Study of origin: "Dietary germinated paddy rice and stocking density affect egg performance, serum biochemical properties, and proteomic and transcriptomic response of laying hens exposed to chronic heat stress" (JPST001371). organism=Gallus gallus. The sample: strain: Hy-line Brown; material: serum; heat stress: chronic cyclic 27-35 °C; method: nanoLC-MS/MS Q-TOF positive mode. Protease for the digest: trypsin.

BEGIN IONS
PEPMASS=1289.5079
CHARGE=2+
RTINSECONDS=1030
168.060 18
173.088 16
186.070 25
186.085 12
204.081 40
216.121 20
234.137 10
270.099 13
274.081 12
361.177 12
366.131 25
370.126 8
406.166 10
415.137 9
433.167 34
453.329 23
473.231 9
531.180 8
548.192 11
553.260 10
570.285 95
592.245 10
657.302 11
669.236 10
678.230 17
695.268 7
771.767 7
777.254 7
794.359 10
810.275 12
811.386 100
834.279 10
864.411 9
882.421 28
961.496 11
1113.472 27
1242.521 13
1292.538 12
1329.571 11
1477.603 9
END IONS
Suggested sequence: TGTC[+71.0371]NFDEYFSEGC[+71.0371]APGSPPNSR
Chance of being right: 0.90
Ion assignments: 473.23 [y4]; 531.18 [b5-NH3]; 548.19 [b5]; 553.26 [y5-NH3]; 570.29 [y5]; 657.30 [y6]; 678.23 [b6-NH3]; 695.27 [b6]; 794.36 [y8-NH3]; 810.28 [b7]; 811.39 [y8]; 864.41 [y9-H2O]; 882.42 [y9]; 1113.47 [y11]; 1242.52 [y12]; 1329.57 [y13]